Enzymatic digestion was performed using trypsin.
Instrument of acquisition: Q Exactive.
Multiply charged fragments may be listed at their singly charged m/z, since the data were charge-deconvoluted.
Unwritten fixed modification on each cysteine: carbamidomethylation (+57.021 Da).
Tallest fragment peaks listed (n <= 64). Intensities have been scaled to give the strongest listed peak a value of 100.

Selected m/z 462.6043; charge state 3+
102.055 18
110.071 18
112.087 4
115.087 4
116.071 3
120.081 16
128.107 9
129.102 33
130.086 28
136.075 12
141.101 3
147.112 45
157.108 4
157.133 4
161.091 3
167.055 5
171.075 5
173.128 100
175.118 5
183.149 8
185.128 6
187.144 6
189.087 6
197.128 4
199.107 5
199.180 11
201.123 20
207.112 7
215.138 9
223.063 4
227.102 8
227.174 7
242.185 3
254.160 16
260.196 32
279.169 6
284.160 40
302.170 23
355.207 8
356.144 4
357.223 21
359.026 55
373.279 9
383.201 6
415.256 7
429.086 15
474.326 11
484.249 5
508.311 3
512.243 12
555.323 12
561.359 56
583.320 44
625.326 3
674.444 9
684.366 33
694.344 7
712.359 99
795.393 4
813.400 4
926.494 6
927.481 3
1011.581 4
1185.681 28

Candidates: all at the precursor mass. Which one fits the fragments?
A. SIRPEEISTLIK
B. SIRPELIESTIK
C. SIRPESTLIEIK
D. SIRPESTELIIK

A
The b and y ions that match come to 12 for A, 6 for B, 6 for C and 8 for D.

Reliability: 99%
Ions assigned: {"147.112": "y1", "260.196": "y2", "373.279": "y3", "187.144": "y3(2+)", "474.326": "y4", "561.359": "y5", "674.444": "y6", "1185.681": "y10", "201.123": "b2", "357.223": "b3", "583.320": "b5", "712.359": "b6", "129.102": "y1-H2O", "130.086": "y1-NH3", "242.185": "y2-H2O", "694.344": "b6-H2O", "173.128": "a2", "555.323": "a5", "684.366": "a6", "161.091": "internal-ST-CO", "171.075": "internal-ST-H2O", "189.087": "internal-ST", "197.128": "internal-TL-H2O", "199.107": "internal-PE-CO", "199.180": "internal-LI-CO", "215.138": "internal-TL", "227.102": "internal-PE", "227.174": "internal-LI", "254.160": "internal-RP", "284.160": "internal-IST-H2O", "302.170": "internal-IST", "356.144": "internal-PEE", "383.201": "internal-RPE", "415.256": "internal-ISTL", "512.243": "internal-RPEE", "102.055": "immonium E", "112.087": "immonium R-NH3"}